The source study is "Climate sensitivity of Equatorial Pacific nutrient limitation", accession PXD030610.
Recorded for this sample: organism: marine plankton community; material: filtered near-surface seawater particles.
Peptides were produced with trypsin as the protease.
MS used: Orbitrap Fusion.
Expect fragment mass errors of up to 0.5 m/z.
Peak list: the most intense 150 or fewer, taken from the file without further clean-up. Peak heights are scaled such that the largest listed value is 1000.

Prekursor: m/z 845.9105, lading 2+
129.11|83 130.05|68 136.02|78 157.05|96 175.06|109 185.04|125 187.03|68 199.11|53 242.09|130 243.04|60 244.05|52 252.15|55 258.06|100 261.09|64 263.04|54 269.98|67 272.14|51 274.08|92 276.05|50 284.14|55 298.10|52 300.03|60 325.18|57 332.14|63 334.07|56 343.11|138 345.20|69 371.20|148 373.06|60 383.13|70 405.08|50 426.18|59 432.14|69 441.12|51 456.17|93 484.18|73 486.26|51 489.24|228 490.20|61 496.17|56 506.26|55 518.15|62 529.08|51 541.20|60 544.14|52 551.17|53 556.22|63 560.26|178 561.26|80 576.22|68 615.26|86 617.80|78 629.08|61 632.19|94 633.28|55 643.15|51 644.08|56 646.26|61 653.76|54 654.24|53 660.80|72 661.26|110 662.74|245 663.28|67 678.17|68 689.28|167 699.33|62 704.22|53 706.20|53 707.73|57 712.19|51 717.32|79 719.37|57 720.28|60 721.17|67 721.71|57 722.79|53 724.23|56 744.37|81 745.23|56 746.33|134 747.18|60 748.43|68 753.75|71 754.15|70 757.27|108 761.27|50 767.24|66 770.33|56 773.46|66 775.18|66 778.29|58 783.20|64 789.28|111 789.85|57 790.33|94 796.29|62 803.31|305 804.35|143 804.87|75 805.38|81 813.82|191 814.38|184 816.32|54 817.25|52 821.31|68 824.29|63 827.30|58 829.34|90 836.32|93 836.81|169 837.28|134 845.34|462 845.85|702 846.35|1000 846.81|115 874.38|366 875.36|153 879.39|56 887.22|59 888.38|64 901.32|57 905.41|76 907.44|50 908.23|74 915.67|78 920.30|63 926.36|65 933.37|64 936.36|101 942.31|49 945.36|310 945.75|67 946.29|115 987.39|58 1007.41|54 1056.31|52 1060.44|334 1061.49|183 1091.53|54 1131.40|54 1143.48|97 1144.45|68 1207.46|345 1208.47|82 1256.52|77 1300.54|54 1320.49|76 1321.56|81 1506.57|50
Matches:
#1 LAGELM(ox)DAANEAGSAVR | 99%
Mods: oxidation on M6
Calculated monoisotopic mass: 1689.7992 Da
Bonds covered: 16 of 16
Measured neutral mass: 1689.806 Da
Order not fixed by the main ion series: none
Assigned peaks: 157.05 [a2 or y1-H2O] | 175.06 [y1] | 185.04 [b2] | 242.09 [b3] | 274.08 [y2] | 343.11 [a4] | 345.20 [y3] | 371.20 [b4] | 432.14 [y4] | 484.18 [b5] | 489.24 [y5] | 490.20 [y5 isotope] | 560.26 [y6] | 561.26 [y6 isotope] | 660.80 [y13++] | 689.28 [y7] | 746.33 [b7] | 747.18 [b7 isotope] | 789.28 [y16++] | 803.31 [y8] | 804.35 [y8 isotope] | 836.81 [parent-H2O++] | 874.38 [y9] | 875.36 [y9 isotope] | 888.38 [b9] | 945.36 [y10] | 1060.44 [y11] | 1061.49 [y11 isotope] | 1131.40 [b11] | 1207.46 [y12] | 1208.47 [y12 isotope] | 1320.49 [y13] | 1506.57 [y15]